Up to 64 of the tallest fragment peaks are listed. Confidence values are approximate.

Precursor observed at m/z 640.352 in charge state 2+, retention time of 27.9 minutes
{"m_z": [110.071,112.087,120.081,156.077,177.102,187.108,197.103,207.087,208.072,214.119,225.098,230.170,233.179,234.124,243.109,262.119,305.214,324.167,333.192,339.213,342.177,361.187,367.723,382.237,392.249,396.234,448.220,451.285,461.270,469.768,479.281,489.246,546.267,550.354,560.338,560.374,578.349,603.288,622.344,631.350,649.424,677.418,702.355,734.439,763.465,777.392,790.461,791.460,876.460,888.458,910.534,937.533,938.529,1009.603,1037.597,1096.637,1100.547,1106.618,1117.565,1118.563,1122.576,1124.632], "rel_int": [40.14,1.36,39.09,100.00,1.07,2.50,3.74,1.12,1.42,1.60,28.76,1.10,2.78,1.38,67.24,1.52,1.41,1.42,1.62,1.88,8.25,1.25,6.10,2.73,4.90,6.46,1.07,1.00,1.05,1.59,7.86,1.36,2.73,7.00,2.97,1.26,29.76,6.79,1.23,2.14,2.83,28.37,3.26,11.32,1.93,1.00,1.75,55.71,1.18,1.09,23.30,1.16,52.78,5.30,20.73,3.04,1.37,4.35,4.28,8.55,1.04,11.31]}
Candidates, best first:
#1 (tmtpro)-SSVVGGFVSH, confident
Mods: a TMTpro tag on the N-terminus
Formula: C51[13C]7H91N13[15N]2O17
Bond coverage: 9 of 9
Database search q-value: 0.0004
Protein: Unconventional myosin-VI (Myo6, Q64331)
Residues: 218-227
Protein's organism: Mus musculus
Measured neutral mass: 1278.689 Da
Residues whose order the peaks leave open: none
Fragment assignments:
ion	m/z
y(1)	156.077
y(2)	243.109
b(6)	791.460
b(7)	938.529
Imm-H	110.071
Imm-F	120.081
b(3)	578.349
y(2)-H2O	225.098
b(4)	677.418
a(7)	910.534
b(8)	1037.597
b(5)	734.439
b(9)	1124.632
y(3)	342.177
b(2)	479.281
a(3)	550.354
y(6)	603.288
a(8)	1009.603
b(1)	392.249
b(9)-H2O	1106.618
y(7)	702.355
a(9)	1096.637
b(3)-H2O	560.338
a(4)	649.424
y(5)	546.267
SV internal	187.108
precursor-H2O 2+	631.350
a(6)	763.465
VGG internal	214.119
GGF internal	262.119
y(3)-H2O	324.167
intact tag	305.214
y(4)	489.246
VGGF internal	361.187
y(9)	888.458
b(2)-H2O	461.270
a(2)	451.285

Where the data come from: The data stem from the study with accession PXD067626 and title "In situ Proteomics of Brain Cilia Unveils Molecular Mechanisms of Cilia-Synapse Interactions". Origin (species): Mus musculus. Conditions of this sample: extract: streptavidin-enriched biotinylated proteins; fraction: fraction 5. Proteins were proteolysed with trypsin. Note that fragmentation was by HCD.